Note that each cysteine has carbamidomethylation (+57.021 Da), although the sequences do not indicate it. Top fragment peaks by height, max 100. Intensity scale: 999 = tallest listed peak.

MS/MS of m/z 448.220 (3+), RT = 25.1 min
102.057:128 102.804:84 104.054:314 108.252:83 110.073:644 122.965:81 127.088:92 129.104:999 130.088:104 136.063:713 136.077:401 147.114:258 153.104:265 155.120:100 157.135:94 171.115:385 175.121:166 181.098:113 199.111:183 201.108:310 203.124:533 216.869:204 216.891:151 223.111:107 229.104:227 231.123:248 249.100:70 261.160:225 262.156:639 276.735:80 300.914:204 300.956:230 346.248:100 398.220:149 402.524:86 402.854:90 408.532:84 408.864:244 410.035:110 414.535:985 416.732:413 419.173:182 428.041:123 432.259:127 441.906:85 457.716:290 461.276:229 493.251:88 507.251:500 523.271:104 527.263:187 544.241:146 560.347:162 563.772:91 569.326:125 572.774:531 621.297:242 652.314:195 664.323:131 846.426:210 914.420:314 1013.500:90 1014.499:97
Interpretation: TPMVSYHEHNK
How sure: 0.99
Modified residues: none; Chemical formula: C58H87N17O18S; Explained intensity: 49%; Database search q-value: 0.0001; Organism: Brochothrix thermosphacta
Explained peaks: 147.114 (y1 +K), 261.160 (y2 +N), 398.220 (y3 +H), 527.263 (y4 +E), 664.323 (y5 +H), 914.420 (y7 +SY), 457.716 (y7++), 1013.500 (y8 +V), 507.251 (y8++), 572.774 (y9++ +M), 621.297 (y10++ +P), 414.535 (y10+++), 199.111 (b2 +TP), 129.104 (y1-H2O), 130.088 (y1-NH3), 563.772 (y9-H2O++), 181.098 (b2-H2O), 171.115 (a2), 102.057 (imm(E)), 104.054 (imm(M)), 110.073 (imm(H)), 136.077 (imm(Y)), 1014.499 (y8 13C)

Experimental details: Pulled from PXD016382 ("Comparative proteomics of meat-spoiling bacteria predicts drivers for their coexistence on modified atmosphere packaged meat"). Recorded for this sample: material: bacterial cells; medium: meat simulation medium; time: exponential growth phase. Protein digestion was performed with trypsin. Which instrument and fragmentation? Q Exactive HF-X and HCD.